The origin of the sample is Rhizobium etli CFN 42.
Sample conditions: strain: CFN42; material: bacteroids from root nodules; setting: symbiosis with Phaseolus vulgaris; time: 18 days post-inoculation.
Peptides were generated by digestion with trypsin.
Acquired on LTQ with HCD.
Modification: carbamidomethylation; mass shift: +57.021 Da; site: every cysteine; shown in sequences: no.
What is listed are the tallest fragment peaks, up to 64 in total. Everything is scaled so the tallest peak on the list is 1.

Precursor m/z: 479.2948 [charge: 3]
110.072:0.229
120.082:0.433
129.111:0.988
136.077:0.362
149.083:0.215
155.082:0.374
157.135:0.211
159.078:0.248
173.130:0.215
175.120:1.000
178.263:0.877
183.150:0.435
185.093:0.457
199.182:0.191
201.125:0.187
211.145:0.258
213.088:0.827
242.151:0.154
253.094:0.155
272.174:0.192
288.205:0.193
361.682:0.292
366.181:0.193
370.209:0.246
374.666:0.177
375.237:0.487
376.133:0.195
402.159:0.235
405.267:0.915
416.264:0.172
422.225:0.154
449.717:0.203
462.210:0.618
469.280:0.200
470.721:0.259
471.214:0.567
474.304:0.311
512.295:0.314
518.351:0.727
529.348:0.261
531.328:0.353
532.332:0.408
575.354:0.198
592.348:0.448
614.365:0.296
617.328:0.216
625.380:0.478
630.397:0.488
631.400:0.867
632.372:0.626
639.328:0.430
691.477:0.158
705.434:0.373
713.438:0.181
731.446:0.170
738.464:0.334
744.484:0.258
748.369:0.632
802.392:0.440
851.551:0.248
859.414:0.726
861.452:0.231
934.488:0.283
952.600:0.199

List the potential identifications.
1. LIHDLLVGTVTVR	firm

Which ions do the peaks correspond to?
mz,ion
175.12,y1
632.37,y6
375.24,y3
592.35,b5
705.43,b6
531.33,b10^2
474.30,y4
614.37,y6-H2O
110.07,imm(H)
575.35,y5
366.18,IHD internal
199.18,a2
713.44,y7-H2O
731.45,y7

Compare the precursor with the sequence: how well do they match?
The calculated m/z is 479.2926, so the error is +4.7 ppm.

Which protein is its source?
Hypothetical conserved membrane protein (RHE_CH01503, Q2KA30), residues 138 to 150.

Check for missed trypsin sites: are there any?
None present.

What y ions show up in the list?
y1, y3, y4, y5, y6 and y7.